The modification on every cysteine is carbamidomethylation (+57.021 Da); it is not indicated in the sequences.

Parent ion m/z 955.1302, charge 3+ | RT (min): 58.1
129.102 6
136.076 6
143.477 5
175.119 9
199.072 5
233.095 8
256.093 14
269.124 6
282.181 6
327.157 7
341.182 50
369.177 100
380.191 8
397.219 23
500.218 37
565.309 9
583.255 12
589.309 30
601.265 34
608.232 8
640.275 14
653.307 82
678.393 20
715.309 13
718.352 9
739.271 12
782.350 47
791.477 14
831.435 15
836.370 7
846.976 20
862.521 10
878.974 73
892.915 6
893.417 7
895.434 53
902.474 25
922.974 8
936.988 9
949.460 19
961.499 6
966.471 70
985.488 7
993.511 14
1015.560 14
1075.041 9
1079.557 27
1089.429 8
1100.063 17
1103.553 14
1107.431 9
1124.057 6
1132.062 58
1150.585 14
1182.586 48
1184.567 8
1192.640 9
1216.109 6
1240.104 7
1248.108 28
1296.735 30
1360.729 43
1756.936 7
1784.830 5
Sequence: TN[-17.0265]GIMTGGYNDPGNKPALIALEPM[+15.9949]YAR (prob. 0.70)
Precursor neutral mass: 2862.369 Da
Peak annotations: 369.177: b4; 653.307: y5; 878.974: y16^2; 966.471: y8; 1132.062: y21^2; 895.434: y7; 341.182: a4; 1182.586: y22^2; 782.350: y6; 1360.729: y12; 500.218: b5; 601.265: b6; 1296.735: y12-CH4SO; 589.309: y5-CH4SO; 1248.108: y23^2; 1079.557: y9; 902.474: y8-CH4SO; 397.219: int(PGNK); 846.976: y16-CH4SO^2; 949.460: b19^2; 1100.063: y21-CH4SO^2; 831.435: y7-CH4SO; 1103.553: y20^2; 993.511: y18^2; 256.093: b3; 1015.560: y9-CH4SO; 1150.585: y22-CH4SO^2; 640.275: b7-H2O; 715.309: b8; 583.255: b6-H2O; 175.119: y1; 718.352: y6-CH4SO; 565.309: int(PGNKPA); 1192.640: y10; 1075.041: y19^2; 1107.431: b11; 233.095: int(MT); 1089.429: b11-H2O; 327.157: y5^2; 836.370: b17^2; 893.417: b18^2 13C; 1756.936: y16; 136.076: imm. Y; 1216.109: y23-CH4SO^2; 282.181: int(PAL); 892.915: b18^2; 269.124: int(PGN); 1784.830: b18; 199.072: b2

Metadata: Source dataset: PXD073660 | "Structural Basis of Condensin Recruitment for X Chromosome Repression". The specimen is from Caenorhabditis elegans. Conditions of this sample: treatment: BS3 cross-linking; dose: 0.5 mM BS3; extract: in-gel trypsin digest of cross-linked bands. Digestion protease: trypsin. Instrument for these spectra: Orbitrap Ascend.